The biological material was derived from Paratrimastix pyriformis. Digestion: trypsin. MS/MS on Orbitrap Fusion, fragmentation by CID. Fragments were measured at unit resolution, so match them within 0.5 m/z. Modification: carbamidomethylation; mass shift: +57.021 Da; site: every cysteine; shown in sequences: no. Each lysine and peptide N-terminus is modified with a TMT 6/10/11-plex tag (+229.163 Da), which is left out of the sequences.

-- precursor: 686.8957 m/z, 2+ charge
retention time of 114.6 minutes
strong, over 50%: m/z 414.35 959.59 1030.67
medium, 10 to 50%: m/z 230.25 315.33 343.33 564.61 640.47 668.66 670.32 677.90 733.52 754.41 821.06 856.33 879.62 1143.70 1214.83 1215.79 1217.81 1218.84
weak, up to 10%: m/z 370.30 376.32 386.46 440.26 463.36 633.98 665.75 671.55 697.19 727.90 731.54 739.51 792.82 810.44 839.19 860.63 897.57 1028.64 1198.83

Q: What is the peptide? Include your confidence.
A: IAPEVASMLGR
Match confidence: confident, 99%

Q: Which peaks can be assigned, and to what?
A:
y(9) 959.59
y(10) 1030.67
b(2) 414.35
b(1) 343.33
precursor-H2O++ 677.90
b(4) 640.47
y(7) 733.52
a(1) 315.33
b(7)-H2O 879.62
b(6) 810.44
b(5) 739.51
a(2) 386.46
b(8) 1028.64
b(7) 897.57
b(10) 1198.83

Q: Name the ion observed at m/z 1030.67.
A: The ion y(10) accounts for m/z 1030.67: the last 10 residues (APEVASMLGR), charge 1+.

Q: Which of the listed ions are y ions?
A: y7, y9 and y10.